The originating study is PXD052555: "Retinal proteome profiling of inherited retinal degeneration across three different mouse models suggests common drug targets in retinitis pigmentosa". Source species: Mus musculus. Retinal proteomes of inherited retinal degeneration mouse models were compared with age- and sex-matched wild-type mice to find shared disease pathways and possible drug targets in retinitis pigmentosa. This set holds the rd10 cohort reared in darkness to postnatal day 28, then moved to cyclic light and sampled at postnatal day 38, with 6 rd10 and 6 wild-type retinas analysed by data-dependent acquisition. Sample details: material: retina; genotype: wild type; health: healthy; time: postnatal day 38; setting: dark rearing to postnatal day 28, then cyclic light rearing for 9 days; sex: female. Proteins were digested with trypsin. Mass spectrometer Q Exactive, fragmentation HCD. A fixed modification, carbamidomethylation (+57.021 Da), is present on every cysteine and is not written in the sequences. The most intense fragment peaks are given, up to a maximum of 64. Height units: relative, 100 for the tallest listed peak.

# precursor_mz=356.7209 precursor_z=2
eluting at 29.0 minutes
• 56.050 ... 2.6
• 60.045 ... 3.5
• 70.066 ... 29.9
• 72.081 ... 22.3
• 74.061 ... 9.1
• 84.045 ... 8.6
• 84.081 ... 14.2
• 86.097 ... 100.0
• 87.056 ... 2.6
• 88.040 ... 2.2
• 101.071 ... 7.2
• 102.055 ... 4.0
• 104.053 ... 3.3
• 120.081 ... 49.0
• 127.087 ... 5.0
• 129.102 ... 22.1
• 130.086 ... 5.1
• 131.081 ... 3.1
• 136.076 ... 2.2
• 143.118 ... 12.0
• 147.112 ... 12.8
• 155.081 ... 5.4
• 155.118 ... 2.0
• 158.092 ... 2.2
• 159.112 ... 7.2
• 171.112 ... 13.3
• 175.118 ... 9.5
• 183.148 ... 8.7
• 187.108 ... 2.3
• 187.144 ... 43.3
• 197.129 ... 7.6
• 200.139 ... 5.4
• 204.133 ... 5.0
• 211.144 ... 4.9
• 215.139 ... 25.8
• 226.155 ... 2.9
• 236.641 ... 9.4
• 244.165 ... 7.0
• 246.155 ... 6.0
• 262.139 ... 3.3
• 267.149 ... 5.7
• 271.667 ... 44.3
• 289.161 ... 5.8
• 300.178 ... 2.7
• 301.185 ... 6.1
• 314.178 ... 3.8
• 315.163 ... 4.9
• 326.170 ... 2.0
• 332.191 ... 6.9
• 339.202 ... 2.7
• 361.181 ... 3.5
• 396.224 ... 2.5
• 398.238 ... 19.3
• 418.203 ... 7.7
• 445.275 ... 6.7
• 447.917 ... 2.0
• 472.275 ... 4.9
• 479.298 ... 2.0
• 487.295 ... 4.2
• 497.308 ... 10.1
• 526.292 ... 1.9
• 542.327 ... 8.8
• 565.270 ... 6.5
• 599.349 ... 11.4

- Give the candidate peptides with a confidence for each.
  LGPLQGK (0.99)

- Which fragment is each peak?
    70.066 immonium P
  84.045 immonium Q-NH3
  84.081 immonium K-NH3
  86.097 immonium L/I
  101.071 immonium Q
  129.102 y1-H2O
  130.086 y1-NH3
  143.118 a2
  147.112 y1
  171.112 b2
  187.108 y2-NH3
  204.133 y2
  271.667 y5^2
  300.178 y6^2
  314.178 y3-H2O
  315.163 y3-NH3
  332.191 y3
  339.202 internal PLQ
  396.224 internal GPLQ
  445.275 y4
  542.327 y5
  599.349 y6

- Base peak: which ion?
  mz=86.097; ion=immonium L/I; description=the immonium ion of leucine or isoleucine

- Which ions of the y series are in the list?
  y1, y2, y3, y4, y5 and y6.

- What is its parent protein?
  Protein unc-119 homolog A (Unc119, Q9Z2R6), residues 51 to 57.

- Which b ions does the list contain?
  b2.